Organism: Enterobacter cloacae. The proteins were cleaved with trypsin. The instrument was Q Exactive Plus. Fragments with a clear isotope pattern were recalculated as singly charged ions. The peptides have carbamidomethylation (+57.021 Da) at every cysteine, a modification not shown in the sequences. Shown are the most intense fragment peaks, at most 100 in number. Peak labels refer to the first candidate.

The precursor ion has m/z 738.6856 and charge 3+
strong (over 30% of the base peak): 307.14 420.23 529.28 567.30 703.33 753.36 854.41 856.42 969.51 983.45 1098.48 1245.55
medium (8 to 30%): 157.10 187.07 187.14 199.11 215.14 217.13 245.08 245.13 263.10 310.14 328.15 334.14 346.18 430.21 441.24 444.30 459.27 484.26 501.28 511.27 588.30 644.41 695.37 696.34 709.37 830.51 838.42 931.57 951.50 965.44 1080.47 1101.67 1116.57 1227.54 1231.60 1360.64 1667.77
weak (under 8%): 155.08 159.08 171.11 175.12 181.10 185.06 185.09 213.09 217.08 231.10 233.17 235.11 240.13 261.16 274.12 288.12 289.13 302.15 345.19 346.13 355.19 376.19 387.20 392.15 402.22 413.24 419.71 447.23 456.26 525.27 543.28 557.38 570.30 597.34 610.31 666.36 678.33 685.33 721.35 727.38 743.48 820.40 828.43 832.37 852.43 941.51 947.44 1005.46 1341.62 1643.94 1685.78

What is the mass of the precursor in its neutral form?
Taking the proton mass 1.00728 off the m/z and then multiplying by 3 gives 2213.035 Da.

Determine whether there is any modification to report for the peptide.
Negative.

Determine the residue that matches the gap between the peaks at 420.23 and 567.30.
The difference is 147.07, which corresponds to phenylalanine (F), residue mass 147.07.

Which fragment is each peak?
307.14 is y2 +CK; 420.23 is y3 +L; 567.30 is y4 +F; 696.34 is y5 +E; 753.36 is y6 +G; 854.41 is y7 +T; 983.45 is y8 +E; 1098.48 is y9 +D; 1245.55 is y10 +F; 1685.78 is y14; 965.44 is y16(2+) +PF; 157.10 is b2 +VG; 529.28 is b6; 727.38 is b8 +PT; 856.42 is b9 +E; 969.51 is b10 +L; 1116.57 is b11 +F; 1231.60 is b12 +D; 1360.64 is b13 +E; 289.13 is y2-18; 402.22 is y3-18; 678.33 is y5-18; 1080.47 is y9-18; 1227.54 is y10-18; 1667.77 is y14-18; 511.27 is b6-18; 709.37 is b8-18; 838.42 is b9-18; 951.50 is b10-18; 501.28 is a6; 828.43 is a9; 941.51 is a10; 155.08 is internal-GP; 159.08 is internal-TG; 171.11 is internal-PT-28; 181.10 is internal-PT-18; 187.07 is internal-GE; 199.11 is internal-PT; 213.09 is internal-TE-18; 217.08 is internal-DE-28; 217.13 is internal-PF-28; 231.10 is internal-TE; 233.17 is internal-LF-28; 235.11 is internal-FD-28; 245.08 is internal-DE; 245.13 is internal-PF; 261.16 is internal-LF; 263.10 is internal-FD; 274.12 is internal-LC; 288.12 is internal-ETG; 302.15 is internal-GPF; 310.14 is internal-PTE-18; 328.15 is internal-PTE; 334.14 is internal-GEF; 346.18 is internal-FPT; 376.19 is internal-LFD; 392.15 is internal-FDE; 441.24 is internal-PTEL; 447.23 is internal-GEFL; 588.30 is internal-PTELF; 703.33 is internal-PTELFD

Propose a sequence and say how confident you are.
VGAGPFPTELFDETGEFLCK - 99%

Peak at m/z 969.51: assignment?
m/z 969.51 is assigned as b10, that is, the first 10 residues (VGAGPFPTEL), charge 1+.